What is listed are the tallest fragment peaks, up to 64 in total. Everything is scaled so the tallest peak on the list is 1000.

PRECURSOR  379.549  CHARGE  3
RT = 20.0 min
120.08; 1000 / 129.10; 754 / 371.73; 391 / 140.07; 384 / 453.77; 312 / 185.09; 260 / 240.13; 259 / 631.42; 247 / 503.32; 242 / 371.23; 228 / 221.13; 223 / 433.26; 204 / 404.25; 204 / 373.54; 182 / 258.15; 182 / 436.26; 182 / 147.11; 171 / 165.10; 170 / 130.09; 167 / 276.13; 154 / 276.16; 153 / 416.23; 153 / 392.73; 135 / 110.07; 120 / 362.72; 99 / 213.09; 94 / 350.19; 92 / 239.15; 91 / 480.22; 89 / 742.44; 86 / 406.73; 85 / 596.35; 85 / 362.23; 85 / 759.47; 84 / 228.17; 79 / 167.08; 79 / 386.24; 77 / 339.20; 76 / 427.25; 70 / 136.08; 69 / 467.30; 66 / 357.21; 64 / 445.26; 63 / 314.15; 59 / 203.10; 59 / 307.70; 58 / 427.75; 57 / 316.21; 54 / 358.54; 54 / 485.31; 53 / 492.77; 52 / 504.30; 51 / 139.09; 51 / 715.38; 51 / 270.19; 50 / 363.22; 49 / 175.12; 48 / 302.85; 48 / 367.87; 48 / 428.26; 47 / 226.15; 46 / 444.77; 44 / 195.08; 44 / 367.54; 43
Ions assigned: 147.11 is y1 | 276.16 is y2 | 404.25 is y3 | 503.32 is y4 | 631.42 is y5 | 316.21 is y5++ | 759.47 is y6 | 453.77 is y7++ | 302.85 is y7+++ | 504.30 is y8++ | 129.10 is y1-H2O | 130.09 is y1-NH3 | 258.15 is y2-H2O | 386.24 is y3-H2O | 485.31 is y4-H2O | 307.70 is y5-NH3++ | 742.44 is y6-NH3 | 371.23 is y6-H2O++ | 371.73 is y6-NH3++ | 444.77 is y7-H2O++ | 445.26 is y7-NH3++ | 213.09 is b2-H2O | 715.38 is b6-H2O | 203.10 is a2 | 373.54 is precursor-H2O+++ | 228.17 is internal KV | 276.13 is internal FQ | 339.20 is internal VKE-H2O | 357.21 is internal VKE | 120.08 is Imm-F
Best hit: ETFQKVKEK
Confidence: 0.99
Chemical formula: C51H85N13O16 | Matched intensity: 60% | Measured neutral mass: 1135.625 Da | Order not shown by the fragments: none

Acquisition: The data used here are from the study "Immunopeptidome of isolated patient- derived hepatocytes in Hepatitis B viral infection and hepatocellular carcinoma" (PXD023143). The sample under study is from Homo sapiens. Sample conditions: extract: HLA-I bound peptides (immunoprecipitation). Proteolytic digestion was not part of the sample preparation. Spectra were recorded on Orbitrap Fusion Lumos using HCD fragmentation.